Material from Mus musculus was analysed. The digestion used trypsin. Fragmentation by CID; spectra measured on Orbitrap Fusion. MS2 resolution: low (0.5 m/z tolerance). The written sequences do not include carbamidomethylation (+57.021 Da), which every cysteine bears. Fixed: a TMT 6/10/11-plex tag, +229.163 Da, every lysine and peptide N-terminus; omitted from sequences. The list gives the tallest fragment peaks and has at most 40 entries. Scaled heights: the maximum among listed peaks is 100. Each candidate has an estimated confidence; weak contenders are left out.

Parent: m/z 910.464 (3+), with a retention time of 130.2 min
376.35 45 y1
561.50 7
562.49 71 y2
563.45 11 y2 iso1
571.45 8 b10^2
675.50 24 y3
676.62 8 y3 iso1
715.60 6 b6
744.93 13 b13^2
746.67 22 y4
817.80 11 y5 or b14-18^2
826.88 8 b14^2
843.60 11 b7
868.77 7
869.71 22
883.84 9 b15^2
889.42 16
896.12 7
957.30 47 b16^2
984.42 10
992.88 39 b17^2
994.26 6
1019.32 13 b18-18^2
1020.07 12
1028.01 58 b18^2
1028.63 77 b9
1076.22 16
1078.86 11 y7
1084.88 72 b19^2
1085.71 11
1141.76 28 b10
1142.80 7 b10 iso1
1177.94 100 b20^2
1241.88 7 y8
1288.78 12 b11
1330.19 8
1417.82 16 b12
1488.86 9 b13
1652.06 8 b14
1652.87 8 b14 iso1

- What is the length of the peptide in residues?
  21 residues in total.

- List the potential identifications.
  GDGAANQGQIFEAYNM[Oxidation]AALWK (99%)

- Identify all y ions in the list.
  y1, y2, y3, y4, y7 and y8.

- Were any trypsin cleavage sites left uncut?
  Zero.

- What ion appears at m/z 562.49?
  Ion: y2. m/z: 562.49. Corresponds to the last 2 residues (WK), charge 1+.

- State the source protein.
  Pyruvate dehydrogenase E1 component subunit alpha, somatic form, mitochondrial (Pdha1, P35486), residues 195 to 215.